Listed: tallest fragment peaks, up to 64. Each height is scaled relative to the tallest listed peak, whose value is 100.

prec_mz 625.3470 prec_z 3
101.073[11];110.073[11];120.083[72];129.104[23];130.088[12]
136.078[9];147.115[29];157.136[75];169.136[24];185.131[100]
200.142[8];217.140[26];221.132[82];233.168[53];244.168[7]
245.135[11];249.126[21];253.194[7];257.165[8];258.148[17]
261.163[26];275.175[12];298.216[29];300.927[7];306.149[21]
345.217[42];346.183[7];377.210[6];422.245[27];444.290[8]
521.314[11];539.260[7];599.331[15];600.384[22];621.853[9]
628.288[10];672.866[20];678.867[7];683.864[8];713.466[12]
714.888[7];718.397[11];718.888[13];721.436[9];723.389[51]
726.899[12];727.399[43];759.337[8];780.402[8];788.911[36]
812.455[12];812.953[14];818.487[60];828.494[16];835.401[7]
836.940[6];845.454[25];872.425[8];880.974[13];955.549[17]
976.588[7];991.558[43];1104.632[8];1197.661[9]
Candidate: LALMTFNQHPSIVFQK, 99%
Mods: none
Molecular formula: C87H136N22O22S
Monoisotopic mass: 1872.9920 Da
Mass error: +14.5 ppm
Matched intensity: 66%
Cleavages seen: 13 of 15
Protein: Riboflavin biosynthesis protein (ribF, A0A2R7ZZV4)
Residues: 52-67
Ions assigned:
147.115	y1
275.175	y2
422.245	y3
521.314	y4
261.163	y4(2+)
721.436	y6
818.487	y7
955.549	y8
1197.661	y10
599.331	y10(2+)
672.866	y11(2+)
723.389	y12(2+)
788.911	y13(2+)
845.454	y14(2+)
880.974	y15(2+)
185.131	b2
298.216	b3
726.899	b13(2+)
129.104	y1-18
130.088	y1-17
257.165	y2-18
258.148	y2-17
780.402	y13-17(2+)
836.940	y14-17(2+)
157.136	a2
217.140	internal LM-28
221.132	internal TF-28
245.135	internal LM
249.126	internal TF
346.183	internal LMT
101.073	Q immonium
110.073	H immonium
120.083	F immonium

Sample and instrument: Protein digestion was performed with trypsin. Measured on Q Exactive HF-X (HCD).